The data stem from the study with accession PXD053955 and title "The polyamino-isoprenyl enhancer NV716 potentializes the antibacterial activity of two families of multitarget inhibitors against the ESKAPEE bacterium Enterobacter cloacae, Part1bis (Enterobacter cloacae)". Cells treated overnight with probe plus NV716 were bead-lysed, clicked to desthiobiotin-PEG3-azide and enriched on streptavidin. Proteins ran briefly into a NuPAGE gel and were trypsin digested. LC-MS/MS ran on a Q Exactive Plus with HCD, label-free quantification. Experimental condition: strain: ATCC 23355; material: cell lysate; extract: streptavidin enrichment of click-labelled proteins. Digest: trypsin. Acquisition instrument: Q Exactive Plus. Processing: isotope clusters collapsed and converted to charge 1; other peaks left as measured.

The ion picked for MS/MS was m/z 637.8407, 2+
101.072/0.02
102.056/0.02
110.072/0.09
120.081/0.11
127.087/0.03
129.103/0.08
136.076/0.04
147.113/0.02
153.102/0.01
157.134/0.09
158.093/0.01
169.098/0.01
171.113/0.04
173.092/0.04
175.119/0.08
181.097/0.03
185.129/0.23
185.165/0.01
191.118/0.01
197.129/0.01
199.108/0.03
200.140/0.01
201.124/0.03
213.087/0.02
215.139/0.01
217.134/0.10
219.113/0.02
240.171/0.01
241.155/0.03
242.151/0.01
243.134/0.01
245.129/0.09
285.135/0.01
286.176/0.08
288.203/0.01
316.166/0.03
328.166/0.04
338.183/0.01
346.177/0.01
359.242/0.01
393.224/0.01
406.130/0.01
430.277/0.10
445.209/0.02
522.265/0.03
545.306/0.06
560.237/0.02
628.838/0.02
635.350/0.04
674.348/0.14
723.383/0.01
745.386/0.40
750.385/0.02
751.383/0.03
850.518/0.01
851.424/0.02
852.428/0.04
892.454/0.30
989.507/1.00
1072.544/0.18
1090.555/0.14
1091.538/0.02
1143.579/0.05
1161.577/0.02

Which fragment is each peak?
175.119 y1, 288.203 y2, 359.242 y3, 430.277 y4, 545.306 y5, 674.348 y6, 745.386 y7, 892.454 y8, 989.507 y9, 1090.555 y10, 185.129 b2, 286.176 b3, 158.093 y1-17, 1072.544 y10-18, 1143.579 y11-18, 157.134 a2, 628.838 p-18(2+), 171.113 internal TP-28, 173.092 internal AT, 181.097 internal TP-18, 191.118 internal FA-28, 199.108 internal TP, 217.134 internal PF-28, 219.113 internal FA, 245.129 internal PF, 316.166 internal PFA, 328.166 internal TPF-18, 346.177 internal TPF, 445.209 internal PFAE, 560.237 internal PFAED, 102.056 E immonium, 120.081 F immonium

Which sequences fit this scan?
LATPFAEDAALR
Assignment confidence: 99%

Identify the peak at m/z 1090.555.
m/z 1090.555 = y10; the last 10 residues (TPFAEDAALR), charge 1+.

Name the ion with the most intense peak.
You are looking at y9 at m/z 989.507, which corresponds to the last 9 residues (PFAEDAALR), charge 1+.

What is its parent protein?
DNA-binding protein YbiB (TUM16652_24790, A0ABD0BQV4), residues 187 to 198; the same sequence is also encoded elsewhere (other genes: 1).

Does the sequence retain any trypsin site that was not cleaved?
No site was missed.